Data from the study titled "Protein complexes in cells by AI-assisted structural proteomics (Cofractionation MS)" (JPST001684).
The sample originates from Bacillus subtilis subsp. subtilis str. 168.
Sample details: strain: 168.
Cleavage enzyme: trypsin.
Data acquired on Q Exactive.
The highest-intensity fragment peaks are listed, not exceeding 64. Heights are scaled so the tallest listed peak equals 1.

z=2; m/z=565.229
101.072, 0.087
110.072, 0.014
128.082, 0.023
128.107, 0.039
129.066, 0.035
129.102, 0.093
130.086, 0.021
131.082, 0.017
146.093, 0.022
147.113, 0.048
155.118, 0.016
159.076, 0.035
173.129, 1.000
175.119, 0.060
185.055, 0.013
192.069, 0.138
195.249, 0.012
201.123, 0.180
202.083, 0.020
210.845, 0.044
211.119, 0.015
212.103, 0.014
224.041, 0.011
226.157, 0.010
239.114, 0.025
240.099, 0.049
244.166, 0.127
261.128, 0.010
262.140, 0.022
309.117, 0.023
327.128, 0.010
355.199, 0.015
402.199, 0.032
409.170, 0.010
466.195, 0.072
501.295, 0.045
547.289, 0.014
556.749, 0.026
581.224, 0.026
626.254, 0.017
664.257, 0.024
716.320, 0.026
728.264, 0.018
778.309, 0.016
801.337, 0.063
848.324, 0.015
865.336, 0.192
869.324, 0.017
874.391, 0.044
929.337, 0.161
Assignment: TVSNM[Oxidation]DGM[Oxidation]DK (prob. 99%)
Modified residues: oxidation on M5 and oxidation on M8; Molecular formula: C42H72N12O20S2; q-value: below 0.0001; From protein: Phosphopentomutase (drm, P46353); Precursor neutral mass: 1128.443 Da; Order not shown by the fragments: T1-V2, S3-N4
Ion assignments:
- 129.10: y1-H2O
- 130.09: y1-NH3
- 147.11: y1
- 173.13: a2
- 201.12: b2
- 202.08: int. SN
- 262.14: y2
- 402.20: b4
- 409.17: y3
- 466.20: y4
- 581.22: y5
- 664.26: b6
- 728.26: y6
- 778.31: y7-CH4SO
- 865.34: y8-CH4SO
- 929.34: y8